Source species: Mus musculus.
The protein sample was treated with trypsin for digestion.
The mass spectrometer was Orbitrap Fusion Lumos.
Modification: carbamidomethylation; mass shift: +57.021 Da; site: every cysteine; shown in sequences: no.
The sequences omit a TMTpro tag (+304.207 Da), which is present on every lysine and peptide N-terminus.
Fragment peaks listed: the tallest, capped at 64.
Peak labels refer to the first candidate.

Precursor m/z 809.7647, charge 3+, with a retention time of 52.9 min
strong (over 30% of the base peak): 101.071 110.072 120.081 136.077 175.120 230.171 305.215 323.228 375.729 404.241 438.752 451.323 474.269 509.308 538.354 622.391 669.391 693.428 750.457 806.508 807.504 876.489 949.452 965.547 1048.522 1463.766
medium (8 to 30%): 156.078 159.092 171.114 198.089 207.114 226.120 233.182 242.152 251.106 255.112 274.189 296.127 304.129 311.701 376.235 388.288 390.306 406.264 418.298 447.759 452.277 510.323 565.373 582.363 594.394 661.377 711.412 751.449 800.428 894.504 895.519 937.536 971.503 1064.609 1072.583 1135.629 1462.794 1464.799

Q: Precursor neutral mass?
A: Multiplying (m/z − 1.00728) by 3 gives a neutral mass of 2426.272 Da.

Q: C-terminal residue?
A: The residue is lysine (K).

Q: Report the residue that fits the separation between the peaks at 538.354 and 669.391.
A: Gap of 131.037 observed, consistent with residue mass 131.040 for methionine (M).

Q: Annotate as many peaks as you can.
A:
451.32: y1+ +K
538.35: y2+ +S
669.39: y3+ +M
800.43: y4+ +M
971.50: y6+ +GN
452.28: b1+ +F
509.31: b2+ +G
622.39: b3+ +L
750.46: b4+ +Q
894.50: b6+ +GS
965.55: b7+ +A
1064.61: b8+ +V
1135.63: b9+ +A
876.49: b6-H2O+
594.39: a3+
242.15: int. AVA
101.07: immonium Q
120.08: immonium F
305.22: tag ion

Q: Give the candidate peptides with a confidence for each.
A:
1) FGLQGSAVASSFGNMMSK - very high, 99%

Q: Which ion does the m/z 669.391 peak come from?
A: For m/z 669.391, the assignment is y3+: the last 3 residues (MSK), charge 1+.